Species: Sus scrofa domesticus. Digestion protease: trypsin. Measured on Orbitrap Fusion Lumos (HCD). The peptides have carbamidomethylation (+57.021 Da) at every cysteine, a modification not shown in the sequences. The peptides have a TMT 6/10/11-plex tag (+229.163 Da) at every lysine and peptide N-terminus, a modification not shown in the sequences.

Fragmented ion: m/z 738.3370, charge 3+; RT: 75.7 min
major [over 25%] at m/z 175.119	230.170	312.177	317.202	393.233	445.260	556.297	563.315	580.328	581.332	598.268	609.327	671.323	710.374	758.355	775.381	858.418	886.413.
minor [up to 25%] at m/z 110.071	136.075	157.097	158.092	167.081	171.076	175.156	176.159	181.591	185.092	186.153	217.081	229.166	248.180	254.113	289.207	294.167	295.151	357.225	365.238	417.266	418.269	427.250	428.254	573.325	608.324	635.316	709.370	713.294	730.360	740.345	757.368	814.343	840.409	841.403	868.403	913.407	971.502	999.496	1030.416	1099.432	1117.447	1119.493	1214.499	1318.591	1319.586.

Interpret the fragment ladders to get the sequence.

The precursor sits at m/z 738.3370 with charge 3+, so the neutral mass is 2211.989 Da.

The y series is read from the C-terminus and starts from water plus a proton (19.018):
y1 175.119: +156.101 = R
y2 312.177: +137.058 = H
y ion 598.268: +286.091 = an unread stretch
y ion 713.294: +115.026 = D
y ion 814.343: +101.049 = T
y ion 1030.416: +216.073 = maybe D + T, or E + S; order not shown
y ion 1117.447: +87.031 = S
y ion 1214.499: +97.052 = P
Delta (MH+ - last y): 998.50 = an unread stretch

Reading from the N-terminal end, the b series starts at a proton (1.007):
b1 393.233: +392.226 = Y with the terminal +229.16
b2 556.297: +163.064 = Y
b3 671.323: +115.026 = D
b4 758.355: +87.032 = S
b5 886.413: +128.058 = Q
b6 999.496: +113.083 = L/I

Sequence with mass gaps: YYDSQLPS[216.073 Da]TD[286.091 Da]HR. L is written for L/I.

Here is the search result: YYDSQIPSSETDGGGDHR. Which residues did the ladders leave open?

Gap 216.073 -> SE (216.075)
Gap 286.091 -> GGGD (286.091)
The whole peptide comes to 2211.987 Da, against 2211.989 measured.

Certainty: very strong
Interpreted peaks:
110.071 imm H
136.075 imm Y
158.092 y1-17
175.119 y1
230.170 tag ion
294.167 y2-18
295.151 y2-17
312.177 y2
365.238 a1
393.233 b1
556.297 b2
598.268 y6
671.323 b3
713.294 y7
730.360 a4
740.345 b4-18
758.355 b4
814.343 y8
858.418 a5
868.403 b5-18
886.413 b5
971.502 a6
999.496 b6
1030.416 y10
1099.432 y11-18
1117.447 y11
1214.499 y12